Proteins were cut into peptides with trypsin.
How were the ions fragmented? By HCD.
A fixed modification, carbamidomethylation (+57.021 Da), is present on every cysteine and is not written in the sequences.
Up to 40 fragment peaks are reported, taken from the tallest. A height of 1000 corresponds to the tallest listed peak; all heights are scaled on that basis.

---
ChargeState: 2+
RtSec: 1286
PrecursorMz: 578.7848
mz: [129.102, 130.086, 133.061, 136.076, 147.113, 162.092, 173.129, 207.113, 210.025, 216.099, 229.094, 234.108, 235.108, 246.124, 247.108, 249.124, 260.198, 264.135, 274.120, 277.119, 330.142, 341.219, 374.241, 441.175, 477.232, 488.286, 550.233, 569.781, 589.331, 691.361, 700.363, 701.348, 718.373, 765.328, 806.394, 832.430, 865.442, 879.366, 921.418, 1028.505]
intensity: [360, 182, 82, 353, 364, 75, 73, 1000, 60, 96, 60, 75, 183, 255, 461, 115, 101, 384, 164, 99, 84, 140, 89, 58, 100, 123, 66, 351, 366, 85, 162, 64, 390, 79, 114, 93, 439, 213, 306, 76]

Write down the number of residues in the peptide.
Residues: 9.

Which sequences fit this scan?
QYFETNNIK (confidence 99%)

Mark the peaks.
129.10 = y1-H2O, 130.09 = y1-NH3, 136.08 = imm. Y, 147.11 = y1, 216.10 = TN internal, 229.09 = NN internal, 249.12 = FE-CO internal, 260.20 = y2, 264.14 = a2, 274.12 = b2-H2O, 277.12 = FE internal, 330.14 = TNN internal, 374.24 = y3, 488.29 = y4, 550.23 = b4-H2O, 569.78 = parent-H2O²⁺, 589.33 = y5, 700.36 = y6-H2O, 701.35 = y6-NH3, 718.37 = y6, 765.33 = b6-H2O, 865.44 = y7, 879.37 = b7-H2O, 1028.51 = y8

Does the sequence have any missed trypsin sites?
No missed cleavages.

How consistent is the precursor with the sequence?
Calculation gives m/z 578.7853, hence an error of -0.9 ppm.